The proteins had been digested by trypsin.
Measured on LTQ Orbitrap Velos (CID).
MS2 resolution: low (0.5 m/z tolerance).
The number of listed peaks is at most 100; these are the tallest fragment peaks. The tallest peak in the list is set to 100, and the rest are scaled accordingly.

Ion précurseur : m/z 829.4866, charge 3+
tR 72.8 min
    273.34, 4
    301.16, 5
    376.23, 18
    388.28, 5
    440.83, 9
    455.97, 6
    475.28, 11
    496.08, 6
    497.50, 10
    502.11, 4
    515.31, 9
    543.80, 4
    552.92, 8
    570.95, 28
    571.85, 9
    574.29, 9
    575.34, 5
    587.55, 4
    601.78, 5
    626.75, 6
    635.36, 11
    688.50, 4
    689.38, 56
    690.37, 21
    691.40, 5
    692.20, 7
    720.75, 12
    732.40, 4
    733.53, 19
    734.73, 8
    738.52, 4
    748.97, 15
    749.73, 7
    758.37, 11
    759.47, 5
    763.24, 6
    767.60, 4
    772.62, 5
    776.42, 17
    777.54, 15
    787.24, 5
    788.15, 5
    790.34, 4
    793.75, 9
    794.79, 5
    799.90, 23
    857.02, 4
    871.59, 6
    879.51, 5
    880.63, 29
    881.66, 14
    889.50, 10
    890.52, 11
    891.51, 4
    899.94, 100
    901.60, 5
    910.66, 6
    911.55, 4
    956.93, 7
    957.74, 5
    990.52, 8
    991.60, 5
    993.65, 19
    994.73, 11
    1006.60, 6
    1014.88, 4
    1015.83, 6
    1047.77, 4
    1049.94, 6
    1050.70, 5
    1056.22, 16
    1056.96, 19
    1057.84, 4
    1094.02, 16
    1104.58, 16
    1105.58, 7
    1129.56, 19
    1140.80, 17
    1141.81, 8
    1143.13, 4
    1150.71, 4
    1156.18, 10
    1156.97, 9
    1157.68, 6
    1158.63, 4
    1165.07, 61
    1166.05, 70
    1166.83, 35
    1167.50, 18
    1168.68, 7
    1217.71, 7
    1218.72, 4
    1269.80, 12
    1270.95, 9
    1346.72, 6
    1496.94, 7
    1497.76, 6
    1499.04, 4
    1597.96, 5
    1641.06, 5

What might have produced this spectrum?
1. (tmt)-ASSVDSLTGGIEFLFK(tmt)K(tmt), probability 0.99

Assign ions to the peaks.
376.23: y(1) +K(tmt), 733.53: y(2) +K(tmt), 880.63: y(3) +F, 440.83: y(3)++, 993.65: y(4) +L, 497.50: y(4)++, 1140.80: y(5) +F, 1269.80: y(6) +E, 635.36: y(6)++, 720.75: y(8)++ +GI, 1496.94: y(9) +G, 748.97: y(9)++, 1597.96: y(10) +T, 799.90: y(10)++, 899.94: y(12)++ +SL, 1006.60: y(14)++ +VD, 1094.02: y(16)++ +SS, 301.16: b(1) +(tmt)-A, 388.28: b(2) +S, 475.28: b(3) +S, 574.29: b(4) +V, 689.38: b(5) +D, 776.42: b(6) +S, 889.50: b(7) +L, 990.52: b(8) +T, 1104.58: b(10) +GG, 552.92: b(10)++, 1217.71: b(11) +I, 1346.72: b(12) +E, 1056.22: b(16)++, 890.52: y(12)-H2O++, 758.37: b(6)-H2O, 515.31: b(9)-H2O++, 543.80: b(10)-H2O++, 570.95: y(5)++ or y(11)+++, 690.37: b(5) M+1, 734.73: y(2) M+1, 759.47: b(6)-H2O M+1, 881.66: y(3) M+1, 991.60: b(8) M+1, 994.73: y(4) M+1, 1105.58: b(10) M+1, 1141.81: y(5) M+1, 1218.72: b(11) M+1, 1270.95: y(6) M+1, 1497.76: y(9) M+1

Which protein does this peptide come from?
Dihydrolipoyl dehydrogenase (PCAL00307_LOCUS11496, A0A7S3ZWC8), residues 161 to 177; the same sequence is also encoded elsewhere (other genes: 2).

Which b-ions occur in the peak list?
b1, b2, b3, b4, b5, b6, b7, b8, b10, b11, b12 and b16.

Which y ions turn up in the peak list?
y1, y2, y3, y4, y5, y6, y8, y9, y10, y12, y14 and y16.